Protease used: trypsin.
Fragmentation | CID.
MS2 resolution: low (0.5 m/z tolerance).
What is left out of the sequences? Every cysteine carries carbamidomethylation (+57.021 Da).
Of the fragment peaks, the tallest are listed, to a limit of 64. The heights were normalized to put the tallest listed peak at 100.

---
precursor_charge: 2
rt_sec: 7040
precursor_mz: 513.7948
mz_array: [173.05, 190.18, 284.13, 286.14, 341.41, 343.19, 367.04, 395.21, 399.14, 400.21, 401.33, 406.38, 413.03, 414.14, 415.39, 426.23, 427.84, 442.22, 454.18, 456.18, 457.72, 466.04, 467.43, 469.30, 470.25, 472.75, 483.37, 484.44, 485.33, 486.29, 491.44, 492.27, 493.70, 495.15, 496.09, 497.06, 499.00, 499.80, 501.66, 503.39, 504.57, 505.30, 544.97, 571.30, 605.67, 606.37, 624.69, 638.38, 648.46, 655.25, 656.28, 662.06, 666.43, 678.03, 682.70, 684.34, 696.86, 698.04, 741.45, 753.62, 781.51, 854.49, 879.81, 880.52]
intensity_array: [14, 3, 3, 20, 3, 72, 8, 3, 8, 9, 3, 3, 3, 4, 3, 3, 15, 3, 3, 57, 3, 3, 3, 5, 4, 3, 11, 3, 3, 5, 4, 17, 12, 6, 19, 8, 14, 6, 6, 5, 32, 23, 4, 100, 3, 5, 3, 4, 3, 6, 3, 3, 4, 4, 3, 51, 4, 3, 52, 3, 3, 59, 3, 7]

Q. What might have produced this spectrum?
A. [+43.0058]-ELGIDLPVK
Assignment confidence: high

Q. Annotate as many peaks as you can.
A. 173.05: b1; 286.14: b2; 343.19: y3 or b3; 427.84: y8++; 456.18: y4 or b4; 504.57: parent-H2O++; 571.30: y5; 684.34: y6 or b6; 741.45: y7; 781.51: b7; 854.49: y8; 880.52: b8

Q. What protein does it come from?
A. Surfactin synthase subunit 3 (srfAC, Q08787), residues 1016 to 1024.

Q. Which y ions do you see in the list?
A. y5, y7 and y8.